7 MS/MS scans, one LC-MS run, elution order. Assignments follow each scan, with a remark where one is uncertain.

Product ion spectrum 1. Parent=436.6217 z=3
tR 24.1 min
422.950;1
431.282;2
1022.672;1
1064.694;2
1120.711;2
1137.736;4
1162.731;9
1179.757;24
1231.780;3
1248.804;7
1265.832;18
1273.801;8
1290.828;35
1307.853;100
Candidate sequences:
  RLRGVRAVRPK (weak)
Peak annotations: {"b9": 1064.69, "parent": 1307.85}

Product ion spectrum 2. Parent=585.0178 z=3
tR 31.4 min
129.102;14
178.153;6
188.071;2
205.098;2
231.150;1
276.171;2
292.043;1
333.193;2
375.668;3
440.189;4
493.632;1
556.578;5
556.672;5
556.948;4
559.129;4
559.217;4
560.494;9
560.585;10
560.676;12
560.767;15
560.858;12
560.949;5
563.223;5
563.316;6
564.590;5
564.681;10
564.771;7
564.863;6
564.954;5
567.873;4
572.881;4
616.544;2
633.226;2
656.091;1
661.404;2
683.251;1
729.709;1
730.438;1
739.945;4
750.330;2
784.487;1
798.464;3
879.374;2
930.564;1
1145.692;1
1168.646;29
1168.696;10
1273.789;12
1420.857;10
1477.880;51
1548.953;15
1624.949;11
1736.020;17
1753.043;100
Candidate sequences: none found

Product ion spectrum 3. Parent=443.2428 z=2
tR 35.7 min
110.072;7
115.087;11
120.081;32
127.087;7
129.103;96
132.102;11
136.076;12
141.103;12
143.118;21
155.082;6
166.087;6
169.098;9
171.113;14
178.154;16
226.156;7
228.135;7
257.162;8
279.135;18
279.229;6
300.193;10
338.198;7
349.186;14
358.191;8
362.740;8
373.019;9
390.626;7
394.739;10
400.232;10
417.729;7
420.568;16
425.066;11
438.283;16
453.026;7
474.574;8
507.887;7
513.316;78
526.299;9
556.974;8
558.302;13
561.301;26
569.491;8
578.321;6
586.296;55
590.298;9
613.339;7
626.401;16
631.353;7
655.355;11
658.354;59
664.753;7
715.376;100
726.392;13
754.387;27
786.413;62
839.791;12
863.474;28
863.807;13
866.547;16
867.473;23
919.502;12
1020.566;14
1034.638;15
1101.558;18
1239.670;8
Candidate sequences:
  VAGPTGRDL (strong)
Chemical formula: C37H64N12O13; Calculated mass: 884.4716 Da; Mass error: -0.6 ppm; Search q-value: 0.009
Peak annotations: {"y1": 132.10, "y5": 561.30, "y6": 658.35, "y7": 715.38, "y7^2": 358.19, "y8": 786.41, "b2": 171.11, "b3": 228.14, "b8": 754.39, "y7-18^2": 349.19, "a2": 143.12, "a8": 726.39}

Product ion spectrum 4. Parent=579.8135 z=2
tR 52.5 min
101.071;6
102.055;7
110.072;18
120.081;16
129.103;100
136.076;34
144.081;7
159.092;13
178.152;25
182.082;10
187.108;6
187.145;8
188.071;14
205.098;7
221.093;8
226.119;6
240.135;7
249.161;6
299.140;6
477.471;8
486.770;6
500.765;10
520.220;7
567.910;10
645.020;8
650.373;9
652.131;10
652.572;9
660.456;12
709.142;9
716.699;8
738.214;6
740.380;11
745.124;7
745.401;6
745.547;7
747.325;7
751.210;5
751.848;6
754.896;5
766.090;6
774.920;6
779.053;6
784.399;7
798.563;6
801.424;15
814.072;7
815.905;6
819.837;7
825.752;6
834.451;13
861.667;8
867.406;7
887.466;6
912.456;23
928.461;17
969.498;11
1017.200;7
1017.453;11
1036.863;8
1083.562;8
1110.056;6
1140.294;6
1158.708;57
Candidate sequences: no confident match

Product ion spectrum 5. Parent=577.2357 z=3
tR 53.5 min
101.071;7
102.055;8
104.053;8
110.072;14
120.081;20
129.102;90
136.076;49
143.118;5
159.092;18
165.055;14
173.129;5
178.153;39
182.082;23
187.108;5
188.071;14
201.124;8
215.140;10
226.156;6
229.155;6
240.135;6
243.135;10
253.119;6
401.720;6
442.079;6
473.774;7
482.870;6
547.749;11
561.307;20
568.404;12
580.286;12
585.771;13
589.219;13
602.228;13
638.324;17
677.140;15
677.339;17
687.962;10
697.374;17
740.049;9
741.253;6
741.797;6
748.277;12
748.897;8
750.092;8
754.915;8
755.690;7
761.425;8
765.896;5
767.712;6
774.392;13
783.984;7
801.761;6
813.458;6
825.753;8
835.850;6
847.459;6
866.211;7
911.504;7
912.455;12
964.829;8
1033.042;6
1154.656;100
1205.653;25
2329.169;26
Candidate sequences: unknown

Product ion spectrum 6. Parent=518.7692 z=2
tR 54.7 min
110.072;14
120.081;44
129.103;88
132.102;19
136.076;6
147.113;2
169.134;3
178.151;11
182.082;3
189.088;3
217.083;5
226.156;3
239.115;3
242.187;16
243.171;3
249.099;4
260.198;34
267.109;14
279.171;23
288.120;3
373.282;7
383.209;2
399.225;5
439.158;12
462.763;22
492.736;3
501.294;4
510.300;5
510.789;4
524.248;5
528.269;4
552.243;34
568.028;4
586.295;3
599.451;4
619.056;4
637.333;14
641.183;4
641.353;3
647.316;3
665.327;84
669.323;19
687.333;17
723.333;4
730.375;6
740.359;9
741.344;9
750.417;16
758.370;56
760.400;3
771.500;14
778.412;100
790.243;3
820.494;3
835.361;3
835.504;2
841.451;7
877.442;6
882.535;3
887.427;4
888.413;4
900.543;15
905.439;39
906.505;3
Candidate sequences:
  KLDENSAFL (moderate)
Peak annotations: {"y1": 132.10, "y2": 279.17, "b2": 242.19, "b6": 687.33, "b7": 758.37, "b8": 905.44, "b6-18": 669.32, "b7-18": 740.36, "b7-17": 741.34, "b8-18": 887.43, "b8-17": 888.41, "a7": 730.38, "a8": 877.44, "immonium F": 120.08}
Likely interfering peptide: HEGDIILKI, charge 2, m/z 519.30; its peaks: y2 260.20, b2 267.11, y3 373.28, b4 439.16, b5 552.24, y5 599.45, b6 665.33, y7 771.50, b7 778.41, y8 900.54, b8 906.51

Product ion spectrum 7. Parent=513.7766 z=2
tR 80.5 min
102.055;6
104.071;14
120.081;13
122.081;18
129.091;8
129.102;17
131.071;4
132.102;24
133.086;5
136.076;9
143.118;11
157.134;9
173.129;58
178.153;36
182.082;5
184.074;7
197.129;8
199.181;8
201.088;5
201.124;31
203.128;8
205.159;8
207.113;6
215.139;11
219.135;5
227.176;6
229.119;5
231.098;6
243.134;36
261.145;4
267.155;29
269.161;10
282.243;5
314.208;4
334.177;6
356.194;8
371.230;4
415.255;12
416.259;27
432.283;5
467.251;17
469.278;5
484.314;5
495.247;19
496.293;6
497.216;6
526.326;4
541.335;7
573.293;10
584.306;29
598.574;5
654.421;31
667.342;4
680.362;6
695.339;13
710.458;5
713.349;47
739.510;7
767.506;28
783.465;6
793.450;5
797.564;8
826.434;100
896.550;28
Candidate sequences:
  SLLEDLSHI (very strong)
Chemical formula: C45H75N11O16; Calculated mass: 1025.5393 Da; Mass error: -0.7 ppm; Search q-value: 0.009
Peak annotations: {"y1": 132.10, "y2": 269.16, "y3": 356.19, "y4": 469.28, "y5": 584.31, "y6": 713.35, "y7": 826.43, "b2": 201.12, "b3": 314.21, "y6-18": 695.34, "a2": 173.13, "immonium E": 102.06}

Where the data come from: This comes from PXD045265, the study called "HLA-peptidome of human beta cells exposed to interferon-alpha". In terms of species, the sample is from Homo sapiens. Immunopeptidomics of the human ECN90 beta-cell line, resting or exposed to interferon-alpha, to see how the cytokine changes the HLA class I peptide repertoire. Only interferon-alpha-treated runs are present in this subset, with biological replicates split into odd and even HPLC fractions. The sample: strain: ECN90 beta-cell line; material: pancreatic beta cells; treatment: interferon-alpha; fraction: even HPLC fractions pool. Protease treatment was omitted before the peptides were measured. For these measurements the instrument was Q Exactive HF.